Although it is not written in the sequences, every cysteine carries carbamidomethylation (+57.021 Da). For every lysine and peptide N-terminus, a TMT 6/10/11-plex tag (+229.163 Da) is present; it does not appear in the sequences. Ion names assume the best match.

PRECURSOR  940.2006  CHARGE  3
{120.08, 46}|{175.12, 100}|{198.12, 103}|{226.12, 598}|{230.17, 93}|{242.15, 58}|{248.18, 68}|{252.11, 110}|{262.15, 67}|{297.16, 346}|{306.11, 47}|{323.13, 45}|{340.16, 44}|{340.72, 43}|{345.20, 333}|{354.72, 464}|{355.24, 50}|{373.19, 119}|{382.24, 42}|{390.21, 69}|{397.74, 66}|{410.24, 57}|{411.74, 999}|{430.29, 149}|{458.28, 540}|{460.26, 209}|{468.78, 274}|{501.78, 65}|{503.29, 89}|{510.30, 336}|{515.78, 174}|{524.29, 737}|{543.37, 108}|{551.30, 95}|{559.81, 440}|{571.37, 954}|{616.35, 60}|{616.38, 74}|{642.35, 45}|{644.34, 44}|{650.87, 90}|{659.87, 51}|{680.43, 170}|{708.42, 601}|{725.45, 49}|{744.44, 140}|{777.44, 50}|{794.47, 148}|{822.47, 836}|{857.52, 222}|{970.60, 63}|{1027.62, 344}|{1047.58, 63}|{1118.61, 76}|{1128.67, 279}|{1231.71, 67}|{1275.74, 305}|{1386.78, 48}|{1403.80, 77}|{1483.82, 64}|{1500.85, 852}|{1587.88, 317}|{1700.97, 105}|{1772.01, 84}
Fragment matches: {"imm F": 120.08, "y1": 175.12, "int. PQ-CO": 198.12, "int. PQ": 226.12, "intact tag": 230.17, "int. LQ": 242.15, "int. HN": 252.11, "y2": 262.15, "int. PQA": 297.16, "int. NPQ": 340.16, "b1": 345.20, "b4++": 354.72, "int. ILQ": 355.24, "y3-NH3": 373.19, "y3": 390.21, "int. PQAL": 410.24, "b5++": 411.74, "a2": 430.29, "b2": 458.28, "b6++": 460.26, "y4": 503.29, "b7-NH3++": 515.78, "b7++": 524.29, "a3": 543.37, "b8-NH3++": 551.30, "b8++": 559.81, "b3": 571.37, "b9++": 616.35, "y5": 616.38, "int. PQFTGI": 644.34, "b10-H2O++": 650.87, "b10++": 659.87, "a4": 680.43, "b4": 708.42, "y6": 744.44, "a5": 794.47, "b5": 822.47, "y7": 857.52, "y8": 970.60, "y9": 1027.62, "b7": 1047.58, "b8": 1118.61, "y10": 1128.67, "b9": 1231.71, "y11": 1275.74, "y12-NH3": 1386.78, "y12": 1403.80, "y13-NH3": 1483.82, "y13": 1500.85, "y14": 1587.88, "y15": 1700.97, "y16": 1772.01}
Peptide: DIIHNPQALSPQFTGILQLLQSR - 0.99
Mods: only the fixed ones
Theoretical neutral mass: 2817.5704 Da
Bonds covered: 22 of 22
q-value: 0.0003
Protein match: Integrator complex subunit 3 (INTS3, Q68E01)

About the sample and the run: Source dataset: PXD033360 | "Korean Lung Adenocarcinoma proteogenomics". Sample from Homo sapiens. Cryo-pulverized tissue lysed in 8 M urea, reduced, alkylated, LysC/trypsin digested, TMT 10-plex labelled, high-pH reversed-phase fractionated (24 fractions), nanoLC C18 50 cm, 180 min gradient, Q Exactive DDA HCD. Sample details: material: lung tissue; clinical group: never-smoker lung adenocarcinoma without EGFR or ALK alteration; extract: tryptic peptides, high-pH reversed-phase fraction, global proteome; fraction: 23. The protease used was trypsin. These are HCD spectra acquired on Q Exactive.